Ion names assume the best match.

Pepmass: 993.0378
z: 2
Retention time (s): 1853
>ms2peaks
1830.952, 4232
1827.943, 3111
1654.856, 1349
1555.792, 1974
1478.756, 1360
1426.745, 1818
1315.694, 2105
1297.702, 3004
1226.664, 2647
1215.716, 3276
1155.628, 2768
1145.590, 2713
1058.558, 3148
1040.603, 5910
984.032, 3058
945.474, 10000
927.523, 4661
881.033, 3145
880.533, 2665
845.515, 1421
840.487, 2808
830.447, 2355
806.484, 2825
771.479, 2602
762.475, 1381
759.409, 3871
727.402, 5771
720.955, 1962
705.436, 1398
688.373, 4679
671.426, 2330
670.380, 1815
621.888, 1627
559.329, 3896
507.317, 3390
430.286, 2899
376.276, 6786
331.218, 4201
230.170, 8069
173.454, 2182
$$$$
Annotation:
- y1 +K(+229.16), 376.276
- y2 +M, 507.317
- y3 +Y, 670.380
- y4 +G, 727.402
- y5 +L, 840.487
- y6 +S, 927.523
- y7 +L, 1040.603
- y8 +D, 1155.628
- y9 +A, 1226.664
- y10 +A, 1297.702
- y11 +E, 1426.745
- y12 +E, 1555.792
- y13 +V, 1654.856
- b1 +(+229.16)-T, 331.218
- b2 +V, 430.286
- b3 +E, 559.329
- b4 +E, 688.373
- b5 +A, 759.409
- b6 +A, 830.447
- b7 +D, 945.474
- b8 +L, 1058.558
- b9 +S, 1145.590
- b11 +LG, 1315.694
- b12 +Y, 1478.756
- parent-H2O^2, 984.032
- intact tag, 230.170
Top candidate: (+229.16)-TVEEAADLSLGYMK(+229.16) (confident)
Calculated monoisotopic mass: 1984.0593 Da
Error: +0.9 ppm
Intensity explained: 74%
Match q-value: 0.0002
Residues the ladder does not order: none

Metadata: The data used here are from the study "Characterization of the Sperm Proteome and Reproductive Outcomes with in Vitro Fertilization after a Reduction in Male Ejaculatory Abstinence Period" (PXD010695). The sample analysed here came from Homo sapiens. The sample was digested using trypsin. Instrument: Orbitrap Fusion (fragmentation by HCD).